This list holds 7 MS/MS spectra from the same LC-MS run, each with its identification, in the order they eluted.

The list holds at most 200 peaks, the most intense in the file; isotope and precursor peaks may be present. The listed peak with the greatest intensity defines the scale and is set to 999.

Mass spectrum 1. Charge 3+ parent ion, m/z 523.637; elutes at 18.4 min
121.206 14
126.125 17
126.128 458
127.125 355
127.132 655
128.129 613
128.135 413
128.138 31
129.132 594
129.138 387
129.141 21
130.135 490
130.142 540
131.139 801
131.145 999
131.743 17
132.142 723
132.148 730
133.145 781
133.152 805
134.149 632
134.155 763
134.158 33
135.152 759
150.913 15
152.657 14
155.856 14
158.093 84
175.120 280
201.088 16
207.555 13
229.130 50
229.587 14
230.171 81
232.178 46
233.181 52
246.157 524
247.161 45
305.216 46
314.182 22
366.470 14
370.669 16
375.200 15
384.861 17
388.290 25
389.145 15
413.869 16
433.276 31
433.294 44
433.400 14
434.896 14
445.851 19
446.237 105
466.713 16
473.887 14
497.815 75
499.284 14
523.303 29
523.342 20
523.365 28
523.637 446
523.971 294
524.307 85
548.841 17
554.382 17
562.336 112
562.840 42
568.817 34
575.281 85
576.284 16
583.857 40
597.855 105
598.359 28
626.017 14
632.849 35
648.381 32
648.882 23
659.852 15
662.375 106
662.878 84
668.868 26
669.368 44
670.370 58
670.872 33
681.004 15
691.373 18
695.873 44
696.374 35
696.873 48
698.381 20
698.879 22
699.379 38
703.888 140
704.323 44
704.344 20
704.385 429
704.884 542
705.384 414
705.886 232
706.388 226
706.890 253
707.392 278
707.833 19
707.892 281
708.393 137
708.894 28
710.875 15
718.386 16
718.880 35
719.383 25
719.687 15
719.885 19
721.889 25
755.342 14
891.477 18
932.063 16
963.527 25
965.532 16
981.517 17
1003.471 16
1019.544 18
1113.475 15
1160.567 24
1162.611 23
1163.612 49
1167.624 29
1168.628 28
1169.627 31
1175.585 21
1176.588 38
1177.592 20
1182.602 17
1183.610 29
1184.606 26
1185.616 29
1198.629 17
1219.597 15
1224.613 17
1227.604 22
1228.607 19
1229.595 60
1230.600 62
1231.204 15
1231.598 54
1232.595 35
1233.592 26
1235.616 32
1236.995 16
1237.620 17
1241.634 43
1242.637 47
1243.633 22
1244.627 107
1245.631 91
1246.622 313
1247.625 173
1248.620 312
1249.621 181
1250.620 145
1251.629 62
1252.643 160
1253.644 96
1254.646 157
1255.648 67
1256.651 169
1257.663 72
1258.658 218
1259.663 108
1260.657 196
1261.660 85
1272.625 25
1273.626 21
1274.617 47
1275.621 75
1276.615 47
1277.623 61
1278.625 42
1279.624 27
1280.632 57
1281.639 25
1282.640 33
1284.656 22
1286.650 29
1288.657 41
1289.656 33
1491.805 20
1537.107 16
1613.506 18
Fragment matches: tag reporter at 126.13, tag reporter at 126.13, tag reporter at 127.13, tag reporter at 127.13, tag reporter at 128.13, tag reporter at 128.14, tag reporter at 128.14, tag reporter at 129.13, tag reporter at 129.14, tag reporter at 129.14, tag reporter at 130.14, tag reporter at 130.14, tag reporter at 131.14, tag reporter at 131.15, tag reporter at 132.14, tag reporter at 132.15, tag reporter at 133.15, tag reporter at 133.15, tag reporter at 134.15, tag reporter at 134.16, tag reporter at 134.16, tag reporter at 135.15, y1-NH3 at 158.09, y1 at 175.12, y2-NH3 at 229.13, y2 at 246.16, y2 M+1 at 247.16, cleaved tag at 305.22, y3 at 375.20, b1 at 433.28, b2²⁺ at 433.29, y4 at 446.24, b3²⁺ at 497.82, precursor³⁺ at 523.64, precursor³⁺ M+1 at 523.97, precursor³⁺ M+2 at 524.31, b4²⁺ at 562.34, b4²⁺ M+1 at 562.84, y7²⁺ at 568.82, y5 at 575.28, y5 M+1 at 576.28, b5²⁺ at 597.86, b5²⁺ M+1 at 598.36, b6²⁺ at 662.38, b6²⁺ M+1 at 662.88, y6 at 704.32
Putative peptide: [+304.2071]-QK[+304.2071]EEAEAR
Probability: 0.99
Could also be: none
Mods: a TMTpro tag on the N-terminus and a TMTpro tag on K2
Elemental formula: C54[13C]14H115N15[15N]4O22
Theoretical neutral mass: 1567.8815 Da
Share of listed intensity explained: 62%
Protein: MAP7 domain-containing protein 1 (Map7d1, A2AJI0)
Protein positions: 681-688
Protein's organism: Mus musculus
Precursor neutral mass: 1567.889 Da
Stretches of unproven order: none

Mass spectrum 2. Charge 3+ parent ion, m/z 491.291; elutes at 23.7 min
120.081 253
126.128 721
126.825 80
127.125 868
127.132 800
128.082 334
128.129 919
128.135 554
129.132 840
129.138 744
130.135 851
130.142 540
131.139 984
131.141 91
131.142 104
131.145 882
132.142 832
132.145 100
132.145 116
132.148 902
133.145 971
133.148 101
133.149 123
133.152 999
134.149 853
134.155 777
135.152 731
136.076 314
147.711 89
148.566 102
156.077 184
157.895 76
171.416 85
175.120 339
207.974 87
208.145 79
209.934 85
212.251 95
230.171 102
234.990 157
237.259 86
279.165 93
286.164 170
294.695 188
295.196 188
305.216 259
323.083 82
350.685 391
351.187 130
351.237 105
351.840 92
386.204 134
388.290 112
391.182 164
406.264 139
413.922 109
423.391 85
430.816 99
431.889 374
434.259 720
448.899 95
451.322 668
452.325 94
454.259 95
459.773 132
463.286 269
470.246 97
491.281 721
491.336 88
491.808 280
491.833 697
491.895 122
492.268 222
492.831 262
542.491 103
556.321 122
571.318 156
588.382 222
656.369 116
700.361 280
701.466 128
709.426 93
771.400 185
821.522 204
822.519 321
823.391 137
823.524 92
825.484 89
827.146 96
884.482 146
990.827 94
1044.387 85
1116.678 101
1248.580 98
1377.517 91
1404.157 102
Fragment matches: tag reporter at 126.13, tag reporter at 127.13, tag reporter at 127.13, tag reporter at 128.13, tag reporter at 128.14, tag reporter at 129.13, tag reporter at 129.14, tag reporter at 130.14, tag reporter at 130.14, tag reporter at 131.14, tag reporter at 131.14, tag reporter at 131.14, tag reporter at 131.15, tag reporter at 132.14, tag reporter at 132.15, tag reporter at 132.15, tag reporter at 132.15, tag reporter at 133.15, tag reporter at 133.15, tag reporter at 133.15, tag reporter at 133.15, tag reporter at 134.15, tag reporter at 134.16, tag reporter at 135.15, b2²⁺ at 286.16, y2²⁺ at 294.70, cleaved tag at 305.22, b3²⁺ at 350.69, b3²⁺ M+1 at 351.19, y3²⁺ at 351.24, b4²⁺ at 386.20, a1 at 406.26, b1 at 434.26, y1 at 451.32, y1 M+1 at 452.33, b2 at 571.32, y2 at 588.38, b3 at 700.36, y3 at 701.47, b4 at 771.40, b5 at 884.48
Putative peptide: [+304.2071]-EHEALHK[+304.2071]
Probability: 0.99
Could also be: none
Mods: a TMTpro tag on the N-terminus and a TMTpro tag on K7
Elemental formula: C53[13C]14H108N14[15N]4O18
Theoretical neutral mass: 1470.8440 Da
Share of listed intensity explained: 69%
Protein: Phosphatidylinositide phosphatase SAC2 (Inpp5f, Q8CDA1)
Protein positions: 583-589
Protein's organism: Mus musculus
Precursor neutral mass: 1470.851 Da
Stretches of unproven order: none

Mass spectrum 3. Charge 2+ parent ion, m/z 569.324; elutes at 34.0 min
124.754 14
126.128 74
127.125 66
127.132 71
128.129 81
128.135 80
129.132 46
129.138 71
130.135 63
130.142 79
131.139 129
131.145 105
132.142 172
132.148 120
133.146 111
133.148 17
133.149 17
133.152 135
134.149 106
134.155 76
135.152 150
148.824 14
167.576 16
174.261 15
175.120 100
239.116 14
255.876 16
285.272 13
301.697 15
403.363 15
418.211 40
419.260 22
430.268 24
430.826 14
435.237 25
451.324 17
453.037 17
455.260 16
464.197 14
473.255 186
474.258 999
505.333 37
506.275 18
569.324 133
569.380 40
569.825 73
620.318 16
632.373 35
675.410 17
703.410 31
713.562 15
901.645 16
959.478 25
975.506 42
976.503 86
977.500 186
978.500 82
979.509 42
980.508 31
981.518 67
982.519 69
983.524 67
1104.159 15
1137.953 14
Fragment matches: tag reporter at 126.13, tag reporter at 127.13, tag reporter at 127.13, tag reporter at 128.13, tag reporter at 128.14, tag reporter at 129.13, tag reporter at 129.14, tag reporter at 130.14, tag reporter at 130.14, tag reporter at 131.14, tag reporter at 131.15, tag reporter at 132.14, tag reporter at 132.15, tag reporter at 133.15, tag reporter at 133.15, tag reporter at 133.15, tag reporter at 133.15, tag reporter at 134.15, tag reporter at 134.16, tag reporter at 135.15, y1 at 175.12, y3-NH3 at 418.21, b1 at 419.26, y3 at 435.24, y4 at 506.28, precursor²⁺ at 569.32, precursor²⁺ M+1 at 569.83, y5 at 620.32, b3 at 632.37, a4 at 675.41, b4 at 703.41
Putative peptide: [+304.2071]-NVNAPYR
Probability: 0.90
Could also be: none
Mods: a TMTpro tag on the N-terminus
Elemental formula: C44[13C]7H81N13[15N]2O14
Theoretical neutral mass: 1136.6263 Da
Share of listed intensity explained: 50%
Protein: Short transient receptor potential channel 4 (Trpc4, Q9QUQ5)
Protein positions: 9-15
Protein's organism: Mus musculus
Precursor neutral mass: 1136.633 Da
Stretches of unproven order: P5-Y6

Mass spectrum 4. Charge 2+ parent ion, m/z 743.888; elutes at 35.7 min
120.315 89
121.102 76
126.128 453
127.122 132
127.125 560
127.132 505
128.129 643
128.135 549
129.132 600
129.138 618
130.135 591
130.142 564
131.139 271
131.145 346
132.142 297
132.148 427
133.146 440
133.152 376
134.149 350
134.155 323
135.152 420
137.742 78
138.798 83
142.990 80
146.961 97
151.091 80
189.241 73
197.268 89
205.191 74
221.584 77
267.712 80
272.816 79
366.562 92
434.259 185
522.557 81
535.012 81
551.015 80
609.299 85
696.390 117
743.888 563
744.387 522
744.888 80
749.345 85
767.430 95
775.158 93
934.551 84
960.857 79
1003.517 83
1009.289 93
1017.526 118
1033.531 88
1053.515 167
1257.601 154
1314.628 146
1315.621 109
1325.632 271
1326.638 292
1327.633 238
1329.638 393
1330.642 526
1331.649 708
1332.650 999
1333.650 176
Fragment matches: tag reporter at 126.13, tag reporter at 127.12, tag reporter at 127.13, tag reporter at 127.13, tag reporter at 128.13, tag reporter at 128.14, tag reporter at 129.13, tag reporter at 129.14, tag reporter at 130.14, tag reporter at 130.14, tag reporter at 131.14, tag reporter at 131.15, tag reporter at 132.14, tag reporter at 132.15, tag reporter at 133.15, tag reporter at 133.15, tag reporter at 134.15, tag reporter at 134.16, tag reporter at 135.15, b1 at 434.26, b3 at 696.39, precursor²⁺ at 743.89, precursor²⁺ M+1 at 744.39, precursor²⁺ M+2 at 744.89, b4 at 767.43, b6 at 1017.53, y9 at 1053.52
Putative peptide: [+304.2071]-EYVAYSHTGR
Probability: 0.90
Could also be: none
Mods: a TMTpro tag on the N-terminus
Elemental formula: C60[13C]7H100N16[15N]2O20
Theoretical neutral mass: 1485.7537 Da
Share of listed intensity explained: 63%
Protein: Endoplasmic reticulum-Golgi intermediate compartment protein 1 (Ergic1, Q9DC16)
Protein positions: 215-224
Protein's organism: Mus musculus
Precursor neutral mass: 1485.761 Da
Stretches of unproven order: Y2-V3, Y5-S6, H7-R10

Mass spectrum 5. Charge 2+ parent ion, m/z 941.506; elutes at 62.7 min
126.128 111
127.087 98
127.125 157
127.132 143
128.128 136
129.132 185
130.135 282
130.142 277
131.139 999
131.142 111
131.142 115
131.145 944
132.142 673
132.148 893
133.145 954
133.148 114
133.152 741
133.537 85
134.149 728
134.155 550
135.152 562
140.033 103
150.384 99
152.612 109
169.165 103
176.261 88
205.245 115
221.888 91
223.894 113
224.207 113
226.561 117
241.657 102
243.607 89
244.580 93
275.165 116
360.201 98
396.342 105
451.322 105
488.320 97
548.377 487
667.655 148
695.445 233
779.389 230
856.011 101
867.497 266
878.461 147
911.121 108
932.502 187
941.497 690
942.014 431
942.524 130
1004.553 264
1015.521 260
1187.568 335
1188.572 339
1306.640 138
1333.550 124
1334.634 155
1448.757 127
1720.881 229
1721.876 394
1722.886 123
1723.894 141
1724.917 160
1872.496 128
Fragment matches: tag reporter at 126.13, tag reporter at 127.13, tag reporter at 127.13, tag reporter at 128.13, tag reporter at 129.13, tag reporter at 130.14, tag reporter at 130.14, tag reporter at 131.14, tag reporter at 131.14, tag reporter at 131.14, tag reporter at 131.15, tag reporter at 132.14, tag reporter at 132.15, tag reporter at 133.15, tag reporter at 133.15, tag reporter at 133.15, tag reporter at 134.15, tag reporter at 134.16, tag reporter at 135.15, y1 at 451.32, y2 at 548.38, y3 at 695.45, b6 at 779.39, y5 at 867.50, b7 at 878.46, precursor-H2O²⁺ at 932.50, y6 at 1004.55, b8 at 1015.52, b10 at 1187.57, b10 M+1 at 1188.57, a11 at 1306.64, b11 at 1334.63, y12 at 1448.76
Putative peptide: [+304.2071]-EGSGGSVHGDFPK[+304.2071]
Probability: 0.99
Could also be: none
Mods: a TMTpro tag on the N-terminus and a TMTpro tag on K13
Elemental formula: C70[13C]14H130N18[15N]4O26
Theoretical neutral mass: 1880.9878 Da
Share of listed intensity explained: 71%
Protein: Sorbin and SH3 domain-containing protein 1 (Sorbs1, Q62417)
Protein positions: 789-801
Protein's organism: Mus musculus
Precursor neutral mass: 1880.997 Da
Stretches of unproven order: G2-S6, G9-D10

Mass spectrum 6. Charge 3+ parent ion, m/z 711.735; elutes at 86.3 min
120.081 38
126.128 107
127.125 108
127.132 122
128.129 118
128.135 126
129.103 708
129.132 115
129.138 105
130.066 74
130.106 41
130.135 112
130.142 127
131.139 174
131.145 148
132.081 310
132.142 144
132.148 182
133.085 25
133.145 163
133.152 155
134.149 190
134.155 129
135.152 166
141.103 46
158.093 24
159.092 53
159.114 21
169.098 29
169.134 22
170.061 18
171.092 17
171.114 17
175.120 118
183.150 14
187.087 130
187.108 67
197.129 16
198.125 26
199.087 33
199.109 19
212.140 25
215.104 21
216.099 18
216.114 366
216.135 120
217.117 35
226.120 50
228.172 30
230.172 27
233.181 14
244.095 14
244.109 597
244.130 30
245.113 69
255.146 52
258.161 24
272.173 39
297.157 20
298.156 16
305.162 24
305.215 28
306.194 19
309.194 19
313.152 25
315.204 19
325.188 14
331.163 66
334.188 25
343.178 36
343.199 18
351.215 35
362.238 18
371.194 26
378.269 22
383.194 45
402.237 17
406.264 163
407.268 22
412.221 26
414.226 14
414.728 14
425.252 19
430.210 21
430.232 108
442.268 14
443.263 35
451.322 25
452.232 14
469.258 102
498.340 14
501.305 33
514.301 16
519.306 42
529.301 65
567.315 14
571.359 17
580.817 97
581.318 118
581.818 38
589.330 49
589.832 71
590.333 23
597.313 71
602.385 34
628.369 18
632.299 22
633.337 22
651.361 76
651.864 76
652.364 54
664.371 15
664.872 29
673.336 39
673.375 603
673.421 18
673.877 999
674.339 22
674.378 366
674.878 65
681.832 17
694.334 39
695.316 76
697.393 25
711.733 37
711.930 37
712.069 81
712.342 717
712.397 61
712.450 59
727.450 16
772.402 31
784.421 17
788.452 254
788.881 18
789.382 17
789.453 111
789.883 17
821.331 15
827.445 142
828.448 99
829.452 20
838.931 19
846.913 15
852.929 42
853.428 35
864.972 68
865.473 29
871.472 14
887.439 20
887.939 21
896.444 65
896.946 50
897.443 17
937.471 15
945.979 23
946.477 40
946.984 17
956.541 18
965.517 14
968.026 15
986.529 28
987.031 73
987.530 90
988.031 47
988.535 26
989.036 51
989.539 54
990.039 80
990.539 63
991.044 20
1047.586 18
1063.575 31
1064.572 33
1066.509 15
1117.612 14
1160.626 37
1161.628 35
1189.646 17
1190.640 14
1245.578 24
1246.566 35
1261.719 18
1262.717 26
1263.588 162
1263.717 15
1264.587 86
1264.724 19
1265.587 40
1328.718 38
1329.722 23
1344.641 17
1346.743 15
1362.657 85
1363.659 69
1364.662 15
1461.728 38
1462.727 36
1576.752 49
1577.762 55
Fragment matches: tag reporter at 126.13, tag reporter at 127.13, tag reporter at 127.13, tag reporter at 128.13, tag reporter at 128.14, tag reporter at 129.13, tag reporter at 129.14, tag reporter at 130.14, tag reporter at 130.14, tag reporter at 131.14, tag reporter at 131.15, tag reporter at 132.14, tag reporter at 132.15, tag reporter at 133.15, tag reporter at 133.15, tag reporter at 134.15, tag reporter at 134.16, tag reporter at 135.15, y1-NH3 at 158.09, y1 at 175.12, y2-NH3 at 255.15, y2 at 272.17, cleaved tag at 305.22, int. PPR at 351.22, a1 at 378.27, int. PVAD at 383.19, b1 at 406.26, b1 M+1 at 407.27, y7²⁺ at 414.23, y7²⁺ M+1 at 414.73, int. PAPPR at 519.31, y10-NH3²⁺ at 580.82, y10-NH3²⁺ M+1 at 581.32, y10-NH3²⁺ M+2 at 581.82, y10²⁺ at 589.33, y10²⁺ M+1 at 589.83, y10²⁺ M+2 at 590.33, b3 at 602.39, y5 at 633.34, y12-H2O²⁺ at 664.37, y12²⁺ at 673.38, b4 at 673.42, precursor³⁺ at 711.73, precursor³⁺ M+1 at 712.07, precursor³⁺ M+2 at 712.40, b5 at 788.45, b5 M+1 at 789.45, y7 at 827.45, y7 M+1 at 828.45, y7 M+2 at 829.45, b7 at 956.54, y9-NH3 at 1063.58, y9-NH3 M+1 at 1064.57, y10-NH3 at 1160.63, y10-NH3 M+1 at 1161.63, y12-NH3 at 1328.72, y12-NH3 M+1 at 1329.72
Putative peptide: [+304.2071]-TPVADPAPPRPPPYTPR
Probability: 0.99
Could also be: none
Mods: a TMTpro tag on the N-terminus
Elemental formula: C92[13C]7H154N24[15N]2O26
Theoretical neutral mass: 2132.1703 Da
Share of listed intensity explained: 37%
Protein: DnaJ homolog subfamily C member 30, mitochondrial (Dnajc30, P59041)
Protein positions: 123-139
Protein's organism: Mus musculus
Precursor neutral mass: 2132.183 Da
Stretches of unproven order: P2-V3, P6-A7, P8-R10, P13-T15

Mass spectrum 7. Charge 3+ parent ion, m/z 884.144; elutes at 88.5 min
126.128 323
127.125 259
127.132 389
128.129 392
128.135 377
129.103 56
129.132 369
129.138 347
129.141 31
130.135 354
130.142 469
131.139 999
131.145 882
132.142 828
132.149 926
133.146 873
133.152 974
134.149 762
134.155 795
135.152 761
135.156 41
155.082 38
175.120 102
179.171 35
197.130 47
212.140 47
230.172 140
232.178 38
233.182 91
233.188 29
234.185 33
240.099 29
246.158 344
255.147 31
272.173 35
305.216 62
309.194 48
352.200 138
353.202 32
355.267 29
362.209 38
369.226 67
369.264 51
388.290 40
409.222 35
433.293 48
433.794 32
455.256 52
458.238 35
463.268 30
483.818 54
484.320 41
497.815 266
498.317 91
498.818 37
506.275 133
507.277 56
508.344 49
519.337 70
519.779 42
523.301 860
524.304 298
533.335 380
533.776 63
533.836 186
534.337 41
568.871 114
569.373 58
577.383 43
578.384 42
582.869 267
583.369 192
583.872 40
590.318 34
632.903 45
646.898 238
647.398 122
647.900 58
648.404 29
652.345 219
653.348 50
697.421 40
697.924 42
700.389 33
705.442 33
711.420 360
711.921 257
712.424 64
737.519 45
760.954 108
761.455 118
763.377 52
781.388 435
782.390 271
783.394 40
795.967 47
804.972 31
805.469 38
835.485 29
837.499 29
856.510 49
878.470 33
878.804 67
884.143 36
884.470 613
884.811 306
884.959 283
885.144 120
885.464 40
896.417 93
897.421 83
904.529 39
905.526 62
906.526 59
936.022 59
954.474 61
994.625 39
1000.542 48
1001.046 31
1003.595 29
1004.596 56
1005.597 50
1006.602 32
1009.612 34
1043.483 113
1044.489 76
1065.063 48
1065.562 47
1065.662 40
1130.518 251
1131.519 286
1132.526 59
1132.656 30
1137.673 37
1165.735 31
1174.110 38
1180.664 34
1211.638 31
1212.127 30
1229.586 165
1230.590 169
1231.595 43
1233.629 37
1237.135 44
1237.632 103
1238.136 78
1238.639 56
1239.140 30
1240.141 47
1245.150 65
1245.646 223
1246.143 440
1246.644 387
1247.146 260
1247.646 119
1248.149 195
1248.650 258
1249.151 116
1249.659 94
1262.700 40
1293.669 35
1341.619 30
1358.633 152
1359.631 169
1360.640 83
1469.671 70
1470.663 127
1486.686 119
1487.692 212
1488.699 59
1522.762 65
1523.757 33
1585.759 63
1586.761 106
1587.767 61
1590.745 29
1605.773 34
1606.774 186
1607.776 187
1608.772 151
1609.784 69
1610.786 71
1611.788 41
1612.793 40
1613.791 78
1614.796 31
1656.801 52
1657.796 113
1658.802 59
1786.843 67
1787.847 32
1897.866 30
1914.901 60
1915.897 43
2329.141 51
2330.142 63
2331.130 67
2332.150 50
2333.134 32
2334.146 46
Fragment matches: tag reporter at 126.13, tag reporter at 127.13, tag reporter at 127.13, tag reporter at 128.13, tag reporter at 128.14, tag reporter at 129.13, tag reporter at 129.14, tag reporter at 129.14, tag reporter at 130.14, tag reporter at 130.14, tag reporter at 131.14, tag reporter at 131.15, tag reporter at 132.14, tag reporter at 132.15, tag reporter at 133.15, tag reporter at 133.15, tag reporter at 134.15, tag reporter at 134.16, tag reporter at 135.15, tag reporter at 135.16, int. PG at 155.08, y1 at 175.12, y2-NH3 at 255.15, y2 at 272.17, cleaved tag at 305.22, y3-NH3 at 352.20, y3-NH3 M+1 at 353.20, y3 at 369.23, b1²⁺ at 369.26, y4-NH3 at 409.22, b2²⁺ at 433.29, b2²⁺ M+1 at 433.79, b3²⁺ at 497.82, b3²⁺ M+1 at 498.32, b3²⁺ M+2 at 498.82, y5-NH3 at 506.28, y5-NH3 M+1 at 507.28, y5 at 523.30, y5 M+1 at 524.30, b4²⁺ at 533.34, b4²⁺ M+1 at 533.84, b4²⁺ M+2 at 534.34, b5²⁺ at 582.87, b5²⁺ M+1 at 583.37, b5²⁺ M+2 at 583.87, b6²⁺ at 646.90, b6²⁺ M+1 at 647.40, b6²⁺ M+2 at 647.90, b6²⁺ M+3 at 648.40, y6 at 652.35, y6 M+1 at 653.35, b7²⁺ at 711.42, b7²⁺ M+1 at 711.92, b7²⁺ M+2 at 712.42, b1 at 737.52, b8²⁺ at 760.95, b8²⁺ M+1 at 761.46, y7-H2O at 763.38, y7 at 781.39, y7 M+1 at 782.39, y7 M+2 at 783.39, precursor-NH3³⁺ at 878.47, precursor-NH3³⁺ M+1 at 878.80, precursor³⁺ at 884.14, y8 at 896.42, y8 M+1 at 897.42, b3 at 994.63, y9 at 1043.48, y9 M+1 at 1044.49, b4 at 1065.66, y10 at 1130.52, y10 M+1 at 1131.52, y10 M+2 at 1132.53, y11 at 1229.59, y11 M+1 at 1230.59, y11 M+2 at 1231.60, y12 at 1358.63, y12 M+1 at 1359.63, y12 M+2 at 1360.64, y13-NH3 at 1469.67, y13 at 1486.69, y13 M+1 at 1487.69, y13 M+2 at 1488.70, y14 at 1585.76, y14 M+1 at 1586.76, y14 M+2 at 1587.77, y15 at 1656.80
Putative peptide: [+304.2071]-K[+304.2071]QEAVQEVSFDEEPGPPR
Probability: 0.99
Could also be: none
Mods: a TMTpro tag on the N-terminus and a TMTpro tag on K1
Elemental formula: C104[13C]14H186N26[15N]4O38
Theoretical neutral mass: 2649.3895 Da
Share of listed intensity explained: 69%
Protein: Microtubule-associated serine/threonine-protein kinase 3 (Mast3, Q3U214)
Protein positions: 1281-1298
Protein's organism: Mus musculus
Precursor neutral mass: 2649.410 Da
Stretches of unproven order: P14-G15

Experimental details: Sample source (organism): Mus musculus. The study examines how protein solubility changes in the mouse hippocampus during aging, profiling soluble and insoluble protein fractions. Samples from different ages and fractions were labelled with 18-plex TMT, pooled, and fractionated by basic pH reverse phase chromatography, so each run holds all conditions. Sample details: run type: fraction series; material: hippocampus; fraction: 34. Proteolysis was carried out with trypsin. The fragmentation method was HCD, and the measurements were made on Orbitrap Exploris 480.